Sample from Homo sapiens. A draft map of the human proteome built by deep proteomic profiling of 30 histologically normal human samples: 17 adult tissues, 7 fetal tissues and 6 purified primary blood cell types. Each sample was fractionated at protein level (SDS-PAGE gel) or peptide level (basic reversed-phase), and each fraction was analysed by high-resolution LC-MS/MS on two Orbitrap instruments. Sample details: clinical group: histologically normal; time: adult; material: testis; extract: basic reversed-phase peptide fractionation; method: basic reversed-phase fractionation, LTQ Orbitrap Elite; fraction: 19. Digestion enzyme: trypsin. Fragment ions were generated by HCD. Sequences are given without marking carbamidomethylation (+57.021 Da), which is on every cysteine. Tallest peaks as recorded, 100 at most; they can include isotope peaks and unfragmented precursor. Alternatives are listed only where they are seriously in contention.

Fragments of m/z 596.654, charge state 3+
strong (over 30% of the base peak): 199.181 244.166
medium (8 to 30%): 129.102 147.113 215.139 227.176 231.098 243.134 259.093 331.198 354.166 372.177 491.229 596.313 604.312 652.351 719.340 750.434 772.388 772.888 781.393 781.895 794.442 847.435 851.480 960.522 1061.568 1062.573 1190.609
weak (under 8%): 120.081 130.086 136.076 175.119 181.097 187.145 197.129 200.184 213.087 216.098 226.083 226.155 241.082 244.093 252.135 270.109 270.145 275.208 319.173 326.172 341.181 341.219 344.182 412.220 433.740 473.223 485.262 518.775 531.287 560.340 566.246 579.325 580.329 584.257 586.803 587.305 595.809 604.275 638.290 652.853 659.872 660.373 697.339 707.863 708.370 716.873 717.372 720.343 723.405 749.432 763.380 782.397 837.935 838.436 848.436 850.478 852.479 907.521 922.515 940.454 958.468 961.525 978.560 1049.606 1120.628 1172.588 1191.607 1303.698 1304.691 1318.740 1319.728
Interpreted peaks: 129.102 y1-H2O, 130.086 y1-NH3, 147.113 y1, 187.145 internal TL-CO, 197.129 internal TL-H2O, 199.181 a2, 200.184 a2 iso1, 213.087 internal ET-H2O, 215.139 internal TL, 226.155 y2-H2O, 227.176 b2, 231.098 internal ET, 241.082 internal EE-H2O, 243.134 internal IE, 244.166 y2, 259.093 internal EE, 326.172 internal LET-H2O, 331.198 y3, 344.182 internal LET, 354.166 internal IEE-H2O, 372.177 internal IEE, 473.223 y4-H2O, 485.262 b4, 491.229 y4, 531.287 y9²⁺, 586.803 y10-H2O²⁺, 604.312 y5, 652.351 y11²⁺, 652.853 y11²⁺ iso1, 707.863 y12-H2O²⁺, 708.370 y12-H2O²⁺ iso1, 716.873 y12²⁺, 717.372 y12²⁺ iso1, 719.340 y6, 720.343 y6 iso1, 772.388 y13-H2O²⁺, 772.888 y13-H2O²⁺ iso1, 781.393 y13²⁺, 781.895 y13²⁺ iso1, 782.397 y13²⁺ iso2, 837.935 y14²⁺, 838.436 y14²⁺ iso1, 847.435 y7, 848.436 y7 iso1, 960.522 y8, 961.525 y8 iso1, 1061.568 y9, 1062.573 y9 iso1, 1190.609 y10, 1191.607 y10 iso1, 1303.698 y11, 1304.691 y11 iso1
Best candidate: LIEELETLKDICSPK [almost certain, 99%]
Protein: cAMP-responsive element modulator (CREM, Q03060)
Location: 328-342
Order not shown by the fragments: none